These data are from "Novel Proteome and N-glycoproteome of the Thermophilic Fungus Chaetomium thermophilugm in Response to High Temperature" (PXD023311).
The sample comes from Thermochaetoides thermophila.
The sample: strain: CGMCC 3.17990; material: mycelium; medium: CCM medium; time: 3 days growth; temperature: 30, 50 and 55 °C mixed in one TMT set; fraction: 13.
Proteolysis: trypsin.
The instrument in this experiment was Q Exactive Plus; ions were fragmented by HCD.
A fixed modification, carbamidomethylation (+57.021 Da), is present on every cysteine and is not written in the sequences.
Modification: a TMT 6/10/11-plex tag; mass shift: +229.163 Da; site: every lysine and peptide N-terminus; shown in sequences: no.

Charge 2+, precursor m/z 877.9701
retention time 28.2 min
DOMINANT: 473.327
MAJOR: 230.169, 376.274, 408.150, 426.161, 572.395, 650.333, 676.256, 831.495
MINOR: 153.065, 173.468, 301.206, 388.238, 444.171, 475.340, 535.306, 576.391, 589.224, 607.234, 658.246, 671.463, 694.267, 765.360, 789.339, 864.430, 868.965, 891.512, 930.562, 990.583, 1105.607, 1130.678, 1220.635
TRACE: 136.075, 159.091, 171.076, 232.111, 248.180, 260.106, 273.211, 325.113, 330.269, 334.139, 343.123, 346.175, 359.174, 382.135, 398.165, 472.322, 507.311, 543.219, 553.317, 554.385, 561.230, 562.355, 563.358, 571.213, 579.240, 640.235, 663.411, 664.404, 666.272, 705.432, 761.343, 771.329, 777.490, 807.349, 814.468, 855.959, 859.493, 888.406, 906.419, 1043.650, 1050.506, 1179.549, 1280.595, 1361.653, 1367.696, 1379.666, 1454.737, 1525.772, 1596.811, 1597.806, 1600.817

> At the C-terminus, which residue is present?
Residue: lysine (K).

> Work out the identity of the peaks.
[(376.274, "y1"), (475.340, "y2"), (576.391, "y3"), (705.432, "y4"), (891.512, "y5"), (990.583, "y6"), (1105.607, "y7"), (1220.635, "y8"), (1367.696, "y9"), (1454.737, "y10"), (301.206, "b1"), (388.238, "b2"), (535.306, "b3"), (650.333, "b4"), (765.360, "b5"), (864.430, "b6"), (1050.506, "b7"), (1179.549, "b8"), (1280.595, "b9"), (1379.666, "b10"), (1361.653, "b10-H2O"), (273.211, "a1"), (507.311, "a3"), (868.965, "precursor-H2O^2"), (159.091, "immonium W"), (230.169, "tag ion")]

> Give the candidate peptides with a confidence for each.
ASFN[Deamidated]DVWETVK, 0.99

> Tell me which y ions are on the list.
y1, y2, y3, y4, y5, y6, y7, y8, y9 and y10.

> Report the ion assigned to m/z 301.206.
m/z 301.206 is due to b1, that is, the first residue (A), charge 1+.

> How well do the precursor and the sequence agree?
The mass error is -2.0 ppm, as the calculated m/z is 877.9719.